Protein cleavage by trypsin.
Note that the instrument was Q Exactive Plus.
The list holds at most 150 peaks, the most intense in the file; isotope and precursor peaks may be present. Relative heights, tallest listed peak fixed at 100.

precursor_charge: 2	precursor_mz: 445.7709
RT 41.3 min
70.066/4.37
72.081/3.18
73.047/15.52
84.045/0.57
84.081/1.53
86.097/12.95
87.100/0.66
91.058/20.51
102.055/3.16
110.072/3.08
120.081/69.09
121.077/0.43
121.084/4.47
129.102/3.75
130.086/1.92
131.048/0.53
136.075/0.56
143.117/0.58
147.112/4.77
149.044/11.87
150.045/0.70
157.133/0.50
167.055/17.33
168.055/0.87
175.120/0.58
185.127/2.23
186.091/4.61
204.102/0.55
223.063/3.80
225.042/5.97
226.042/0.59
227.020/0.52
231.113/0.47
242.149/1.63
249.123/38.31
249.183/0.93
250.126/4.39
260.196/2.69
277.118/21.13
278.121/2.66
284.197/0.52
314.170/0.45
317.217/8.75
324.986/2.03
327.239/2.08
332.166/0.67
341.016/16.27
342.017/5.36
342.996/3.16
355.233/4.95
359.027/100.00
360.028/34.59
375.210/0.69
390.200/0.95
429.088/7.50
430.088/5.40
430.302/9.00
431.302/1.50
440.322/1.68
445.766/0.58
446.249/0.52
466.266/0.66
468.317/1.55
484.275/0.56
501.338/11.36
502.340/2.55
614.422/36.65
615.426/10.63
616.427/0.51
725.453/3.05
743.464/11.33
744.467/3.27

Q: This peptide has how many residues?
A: Residue count: 8.

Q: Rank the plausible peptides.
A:
- FELALGLK, almost certain, 99%

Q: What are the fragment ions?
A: [(147.112, "y1"), (260.196, "y2"), (317.217, "y3"), (430.302, "y4"), (501.338, "y5"), (614.422, "y6"), (743.464, "y7"), (277.118, "b2"), (390.200, "b3"), (129.102, "y1-18"), (130.086, "y1-17"), (725.453, "y7-18"), (249.123, "a2"), (157.133, "int. LA-28"), (185.127, "int. LA"), (242.149, "int. ALG"), (284.197, "int. LGL"), (314.170, "int. ELA"), (355.233, "int. LALG"), (84.045, "imm E-18"), (84.081, "imm K-17"), (86.097, "imm L/I"), (102.055, "imm E"), (120.081, "imm F"), (87.100, "imm L/I isotope"), (121.084, "imm F isotope"), (250.126, "a2 isotope"), (278.121, "b2 isotope"), (431.302, "y4 isotope"), (502.340, "y5 isotope"), (615.426, "y6 isotope"), (616.427, "y6 2nd isotope"), (744.467, "y7 isotope")]